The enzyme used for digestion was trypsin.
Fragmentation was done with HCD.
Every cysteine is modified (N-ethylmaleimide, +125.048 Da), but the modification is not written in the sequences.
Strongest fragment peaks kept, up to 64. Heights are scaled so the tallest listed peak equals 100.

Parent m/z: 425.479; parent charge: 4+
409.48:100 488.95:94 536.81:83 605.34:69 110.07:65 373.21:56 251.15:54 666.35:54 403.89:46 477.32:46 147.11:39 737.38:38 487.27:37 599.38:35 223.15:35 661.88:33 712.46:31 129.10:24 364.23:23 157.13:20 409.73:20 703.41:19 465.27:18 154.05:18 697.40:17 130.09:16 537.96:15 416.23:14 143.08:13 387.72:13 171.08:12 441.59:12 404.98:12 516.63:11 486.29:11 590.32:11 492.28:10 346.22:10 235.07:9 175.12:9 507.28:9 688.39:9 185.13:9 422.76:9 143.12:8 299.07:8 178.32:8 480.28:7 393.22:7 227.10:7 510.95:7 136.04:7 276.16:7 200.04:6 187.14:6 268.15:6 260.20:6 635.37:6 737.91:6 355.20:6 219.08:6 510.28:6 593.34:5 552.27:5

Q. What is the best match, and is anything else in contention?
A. SM(ox)AALHVERPTTLTR - firm

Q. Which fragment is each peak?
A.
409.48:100[precursor-CH4SO^4] 488.95:94[y13^3] 536.81:83[y9^2] 605.34:69[y10^2] 110.07:65[H immonium] 373.21:56[unknown] 251.15:54[unknown] 666.35:54[unknown] 403.89:46[y10^3] 477.32:46[unknown] 147.11:39[unknown] 737.38:38[unknown] 487.27:37[y8^2] 599.38:35[unknown] 223.15:35[unknown] 661.88:33[y11^2] 712.46:31[unknown] 129.10:24[unknown] 364.23:23[unknown] 157.13:20[unknown] 409.73:20[precursor-CH4SO^4 M+1] 703.41:19[unknown] 465.27:18[y12^3] 154.05:18[unknown] 697.40:17[y12^2] 130.09:16[unknown] 537.96:15[y14^3] 416.23:14[unknown] 143.08:13[unknown] 387.72:13[unknown] 171.08:12[b2-CH4SO] 441.59:12[y11^3] 404.98:12[unknown] 516.63:11[unknown] 486.29:11[unknown] 590.32:11[unknown] 492.28:10[unknown] 346.22:10[unknown] 235.07:9[b2] 175.12:9[y1] 507.28:9[unknown] 688.39:9[y6] 185.13:9[unknown] 422.76:9[y7^2] 143.12:8[unknown] 299.07:8[unknown] 178.32:8[unknown] 480.28:7[unknown] 393.22:7[internal-AALH] 227.10:7[unknown] 510.95:7[unknown] 136.04:7[unknown] 276.16:7[unknown] 200.04:6[unknown] 187.14:6[unknown] 268.15:6[unknown] 260.20:6[unknown] 635.37:6[unknown] 737.91:6[unknown] 355.20:6[unknown] 219.08:6[unknown] 510.28:6[unknown] 593.34:5[unknown] 552.27:5[unknown]

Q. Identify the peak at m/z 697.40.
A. The m/z 697.40 peak is y12^2, meaning the last 12 residues (ALHVERPTTLTR), charge 2+.